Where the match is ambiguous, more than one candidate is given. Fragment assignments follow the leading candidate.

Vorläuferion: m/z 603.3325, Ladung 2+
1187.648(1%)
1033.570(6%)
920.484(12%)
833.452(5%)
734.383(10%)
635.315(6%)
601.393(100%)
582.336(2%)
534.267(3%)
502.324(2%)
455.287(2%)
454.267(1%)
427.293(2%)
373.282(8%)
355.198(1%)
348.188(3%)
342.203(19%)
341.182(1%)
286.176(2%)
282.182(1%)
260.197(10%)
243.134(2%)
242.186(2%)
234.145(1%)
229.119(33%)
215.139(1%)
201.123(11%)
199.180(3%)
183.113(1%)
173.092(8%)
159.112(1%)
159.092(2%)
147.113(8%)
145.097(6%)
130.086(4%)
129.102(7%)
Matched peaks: 147.113 y1 +K, 234.145 y2 +S, 348.188 y3 +N, 534.267 y4 +W, 635.315 y5 +T, 734.383 y6 +V, 833.452 y7 +V, 920.484 y8 +S, 1033.570 y9 +L, 173.092 b2 +TA, 286.176 b3 +L, 129.102 y1-H2O, 130.086 y1-NH3, 355.198 b4-H2O, 454.267 b5-H2O, 145.097 a2, 159.092 immonium W
Likeliest peptide: TALSVVTWNSK
Probability: 0.99
Molecular formula: C54H88N14O17 | Monoisotopic mass: 1204.6452 Da | Mass error: +4.4 ppm | Explained intensity: 30% | Precursor neutral mass: 1204.650 Da

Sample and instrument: Conditions of this sample: strain: Vero; material: cell culture supernatant; extract: SP3 bead-based trypsin digest. Protein digestion was performed with trypsin. Mass spectrometer: Q Exactive.